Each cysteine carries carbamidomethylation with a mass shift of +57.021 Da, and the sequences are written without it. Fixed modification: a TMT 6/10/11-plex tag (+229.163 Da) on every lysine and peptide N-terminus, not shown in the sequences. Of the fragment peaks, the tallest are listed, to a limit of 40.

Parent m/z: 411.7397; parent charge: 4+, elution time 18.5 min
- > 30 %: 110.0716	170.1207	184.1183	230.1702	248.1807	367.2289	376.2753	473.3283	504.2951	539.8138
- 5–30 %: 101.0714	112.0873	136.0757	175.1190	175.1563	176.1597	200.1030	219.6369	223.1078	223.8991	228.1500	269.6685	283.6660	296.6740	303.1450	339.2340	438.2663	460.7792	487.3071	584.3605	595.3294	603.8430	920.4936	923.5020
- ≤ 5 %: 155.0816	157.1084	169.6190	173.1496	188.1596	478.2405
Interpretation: HAQASYRQPK (confidence 99%)
Formula: C67[13C]8H120N20[15N]2O19
Monoisotopic mass: 1642.9309 Da
Matched intensity: 68%
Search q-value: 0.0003
Stretches of unproven order: Y6-Q8
Peaks accounted for: intact tag = 230.1702, b1+ = 367.2289, Imm-H = 110.0716, y7++ = 539.8138, y2+ = 473.3283, b1++ = 184.1183, y6++ = 504.2951, y1+ = 376.2753, a1+ = 339.2340, y8-NH3++ = 595.3294, Imm-Q = 101.0714, b2+ = 438.2663, Imm-Y = 136.0757, b3++ = 283.6660, y5++ = 460.7792, Imm-R-NH3 = 112.0873, y3-NH3+ = 584.3605, int. AQ = 200.1030, y8++ = 603.8430, b2++ = 219.6369, int. ASYR = 478.2405

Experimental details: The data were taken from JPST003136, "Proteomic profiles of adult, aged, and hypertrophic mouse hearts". The sample was sourced from Mus musculus. Digestion of the proteins employed trypsin. The mass spectrometer used was Q Exactive, with HCD as the fragmentation method.